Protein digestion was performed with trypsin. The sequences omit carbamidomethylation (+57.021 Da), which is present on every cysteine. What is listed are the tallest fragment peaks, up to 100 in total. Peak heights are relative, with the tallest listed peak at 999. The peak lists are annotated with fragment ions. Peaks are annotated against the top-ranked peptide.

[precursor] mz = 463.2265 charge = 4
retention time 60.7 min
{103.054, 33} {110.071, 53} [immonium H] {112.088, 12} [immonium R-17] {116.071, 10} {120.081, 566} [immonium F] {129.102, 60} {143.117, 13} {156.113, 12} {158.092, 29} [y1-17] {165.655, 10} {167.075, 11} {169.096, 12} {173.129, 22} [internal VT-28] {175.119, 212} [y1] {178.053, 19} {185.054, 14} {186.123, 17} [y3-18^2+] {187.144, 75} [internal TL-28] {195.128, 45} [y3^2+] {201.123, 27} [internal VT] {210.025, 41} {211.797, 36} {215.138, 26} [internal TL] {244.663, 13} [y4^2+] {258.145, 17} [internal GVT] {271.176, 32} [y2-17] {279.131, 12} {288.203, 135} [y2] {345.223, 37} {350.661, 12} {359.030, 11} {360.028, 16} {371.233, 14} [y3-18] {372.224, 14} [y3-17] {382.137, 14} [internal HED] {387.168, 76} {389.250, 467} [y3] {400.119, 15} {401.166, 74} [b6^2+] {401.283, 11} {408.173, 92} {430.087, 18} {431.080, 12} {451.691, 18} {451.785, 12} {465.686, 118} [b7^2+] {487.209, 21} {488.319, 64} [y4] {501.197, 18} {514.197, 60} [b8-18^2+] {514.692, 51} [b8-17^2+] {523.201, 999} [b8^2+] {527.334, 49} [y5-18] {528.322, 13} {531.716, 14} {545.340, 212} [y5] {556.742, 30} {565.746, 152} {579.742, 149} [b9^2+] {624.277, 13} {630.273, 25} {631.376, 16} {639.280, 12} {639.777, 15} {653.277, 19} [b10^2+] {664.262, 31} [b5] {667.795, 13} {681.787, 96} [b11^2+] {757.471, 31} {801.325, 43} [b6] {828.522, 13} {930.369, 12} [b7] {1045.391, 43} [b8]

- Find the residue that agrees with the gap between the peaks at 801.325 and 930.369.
  The gap equals 129.044 and corresponds to glutamate (E), which has a residue mass of 129.043.

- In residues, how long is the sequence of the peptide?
  The peptide has 15 residues.

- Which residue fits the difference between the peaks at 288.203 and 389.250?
  A gap of 101.047 fits threonine (T), residue mass 101.048.

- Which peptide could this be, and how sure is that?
  DDNRYHEDIFGVTLR
Assignment confidence: 0.99

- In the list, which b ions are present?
  b5, b6, b7, b8, b9, b10 and b11.